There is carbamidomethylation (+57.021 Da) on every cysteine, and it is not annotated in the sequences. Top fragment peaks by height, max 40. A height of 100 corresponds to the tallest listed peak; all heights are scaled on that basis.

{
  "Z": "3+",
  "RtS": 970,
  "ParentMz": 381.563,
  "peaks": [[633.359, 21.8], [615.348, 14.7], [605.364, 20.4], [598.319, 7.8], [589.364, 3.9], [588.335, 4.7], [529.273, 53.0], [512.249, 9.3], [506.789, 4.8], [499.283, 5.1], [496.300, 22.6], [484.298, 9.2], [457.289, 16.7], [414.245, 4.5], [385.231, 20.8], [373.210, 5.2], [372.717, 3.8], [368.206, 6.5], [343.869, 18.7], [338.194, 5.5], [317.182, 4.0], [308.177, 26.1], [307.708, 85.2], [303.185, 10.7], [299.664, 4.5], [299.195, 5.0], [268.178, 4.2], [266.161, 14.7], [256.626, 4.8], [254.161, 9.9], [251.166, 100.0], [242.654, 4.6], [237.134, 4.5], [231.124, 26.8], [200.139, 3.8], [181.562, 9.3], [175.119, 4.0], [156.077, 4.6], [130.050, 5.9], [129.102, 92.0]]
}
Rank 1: KREDLRRGL (prob. 0.90)
Formula: C47H87N19O14
Theoretical neutral mass: 1141.6680 Da
Share of listed intensity explained: 42%
Bonds covered: 3 of 8
Species: Homo sapiens
Measured neutral mass: 1141.667 Da
Peak identities: 251.166 (y4++) | 307.708 (y5++) | 414.245 (b3) | 529.273 (b4) | 484.298 (y4-NH3) | 242.654 (y4-NH3++) | 299.195 (y5-NH3++) | 499.283 (y8-NH3++) | 268.178 (b2-NH3) | 512.249 (b4-NH3) | 256.626 (b4-NH3++)

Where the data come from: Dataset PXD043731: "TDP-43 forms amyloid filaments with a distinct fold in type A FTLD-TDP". Sample organism: Homo sapiens. Proteolysis: chymotrypsin. Measured on Orbitrap Eclipse (HCD).